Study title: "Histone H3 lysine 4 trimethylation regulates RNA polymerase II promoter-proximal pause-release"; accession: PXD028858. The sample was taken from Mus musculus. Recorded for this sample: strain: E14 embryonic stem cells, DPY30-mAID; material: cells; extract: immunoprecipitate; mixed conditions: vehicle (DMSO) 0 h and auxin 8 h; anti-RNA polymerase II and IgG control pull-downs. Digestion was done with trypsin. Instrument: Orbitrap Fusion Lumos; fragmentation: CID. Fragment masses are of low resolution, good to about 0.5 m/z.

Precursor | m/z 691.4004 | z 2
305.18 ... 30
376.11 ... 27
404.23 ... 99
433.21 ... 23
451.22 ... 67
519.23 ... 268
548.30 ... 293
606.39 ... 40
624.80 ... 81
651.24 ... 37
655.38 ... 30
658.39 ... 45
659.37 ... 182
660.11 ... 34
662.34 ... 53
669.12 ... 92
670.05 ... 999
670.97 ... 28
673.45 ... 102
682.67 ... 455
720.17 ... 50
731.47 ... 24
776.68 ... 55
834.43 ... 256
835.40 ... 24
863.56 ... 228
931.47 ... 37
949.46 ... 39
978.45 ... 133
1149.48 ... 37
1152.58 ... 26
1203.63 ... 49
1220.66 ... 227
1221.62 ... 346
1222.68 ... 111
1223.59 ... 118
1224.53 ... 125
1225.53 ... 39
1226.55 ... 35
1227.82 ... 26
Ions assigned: y1 +K[+304.2071] = 451.22 | y2 +P = 548.30 | y3 +N = 662.34 | y5 +SN = 863.56 | y6 +D = 978.45 | b1 +[+304.2071]-V = 404.23 | b2 +D = 519.23 | b3 +S = 606.39 | b5 +NN = 834.43 | b6 +P = 931.47 | y1-H2O = 433.21 | a1 = 376.11 | p-H2O^2+ = 682.67 | b5 isotope = 835.40
Possible sequences:
  [+304.2071]-VDSNNPK[+304.2071], 99%
Molecular formula: C47[13C]14H102N12[15N]4O19
Calculated mass: 1380.7858 Da
Error: +0.3 ppm
Explained intensity: 40%
Species: Mus musculus
Specificity: one end was not made by the enzyme